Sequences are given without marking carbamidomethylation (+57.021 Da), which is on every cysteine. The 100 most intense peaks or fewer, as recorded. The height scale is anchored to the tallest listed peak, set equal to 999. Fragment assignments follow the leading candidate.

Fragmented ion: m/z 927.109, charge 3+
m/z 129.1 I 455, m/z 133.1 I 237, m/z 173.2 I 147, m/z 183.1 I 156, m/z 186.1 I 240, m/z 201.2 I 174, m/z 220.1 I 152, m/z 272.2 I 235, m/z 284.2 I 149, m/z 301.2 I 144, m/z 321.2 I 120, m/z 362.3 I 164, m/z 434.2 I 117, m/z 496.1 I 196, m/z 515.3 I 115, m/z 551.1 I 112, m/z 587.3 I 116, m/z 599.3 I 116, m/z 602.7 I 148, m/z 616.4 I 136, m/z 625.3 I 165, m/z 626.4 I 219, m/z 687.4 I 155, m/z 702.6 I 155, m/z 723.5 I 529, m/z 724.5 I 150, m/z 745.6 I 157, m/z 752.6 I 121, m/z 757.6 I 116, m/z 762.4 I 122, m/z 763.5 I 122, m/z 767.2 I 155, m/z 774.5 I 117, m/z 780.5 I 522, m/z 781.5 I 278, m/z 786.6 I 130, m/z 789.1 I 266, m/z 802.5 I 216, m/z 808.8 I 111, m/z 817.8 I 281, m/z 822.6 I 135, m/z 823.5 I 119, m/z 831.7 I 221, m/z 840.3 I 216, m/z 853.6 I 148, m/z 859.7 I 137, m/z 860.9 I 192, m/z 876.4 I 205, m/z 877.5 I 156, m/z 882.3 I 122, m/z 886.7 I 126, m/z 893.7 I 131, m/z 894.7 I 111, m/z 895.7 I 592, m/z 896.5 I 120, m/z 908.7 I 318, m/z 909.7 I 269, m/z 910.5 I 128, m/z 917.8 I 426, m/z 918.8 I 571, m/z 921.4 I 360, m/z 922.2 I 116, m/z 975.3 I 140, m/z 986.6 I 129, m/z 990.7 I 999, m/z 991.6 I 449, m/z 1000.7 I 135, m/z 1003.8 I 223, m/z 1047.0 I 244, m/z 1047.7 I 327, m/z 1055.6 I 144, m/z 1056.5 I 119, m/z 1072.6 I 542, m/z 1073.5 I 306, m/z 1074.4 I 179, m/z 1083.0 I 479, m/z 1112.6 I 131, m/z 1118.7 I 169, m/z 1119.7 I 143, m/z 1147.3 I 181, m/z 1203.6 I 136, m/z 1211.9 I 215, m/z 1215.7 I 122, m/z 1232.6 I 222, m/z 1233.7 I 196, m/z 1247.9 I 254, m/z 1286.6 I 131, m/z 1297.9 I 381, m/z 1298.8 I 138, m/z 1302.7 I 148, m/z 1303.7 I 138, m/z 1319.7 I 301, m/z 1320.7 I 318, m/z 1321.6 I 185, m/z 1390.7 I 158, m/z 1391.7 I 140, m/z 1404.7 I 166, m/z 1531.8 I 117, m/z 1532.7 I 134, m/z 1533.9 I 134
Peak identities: b2 at 186.1; y2 at 272.2; b6-NH3 at 599.3; b6 at 616.4; y6 at 626.4; b7 at 687.4; y7 at 723.5; y7+i at 724.5; y15^2 at 745.6; y8-NH3 at 763.5; b17^2 at 767.2; b8 at 774.5; y8 at 780.5; y8+i at 781.5; y16^2 at 789.1; y9 at 893.7; b19^2 at 895.7; y19^2 at 917.8; p-H2O^3 at 921.4; y20^2 at 975.3; y10 at 990.7; y10+i at 991.6; b21^2 at 1000.7; y21^2 at 1003.8; y22^2 at 1047.0; y23^2 at 1083.0; y11 at 1118.7; y11+i at 1119.7; y24^2 at 1147.3; b13 at 1203.6; y25^2 at 1211.9; y12 at 1247.9; y27^2 at 1297.9; b16 at 1404.7; b17 at 1532.7; b17+i at 1533.9
Proposed sequence: GKGDEEASGDEGASGGKEQPLGPPSGIPR [99%]
Mods: none
Explained intensity: 45%
Cleavages seen: 19 of 28
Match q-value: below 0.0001
Residues whose order the peaks leave open: G1-K2, G3-D4, E11-A13, P24-I27, P28-R29

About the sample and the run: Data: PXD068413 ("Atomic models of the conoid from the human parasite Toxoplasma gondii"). Source species: Toxoplasma gondii. The peptides come from proteins digested with trypsin. The measurements were made on Orbitrap Eclipse. Expect fragment mass errors of up to 0.5 m/z.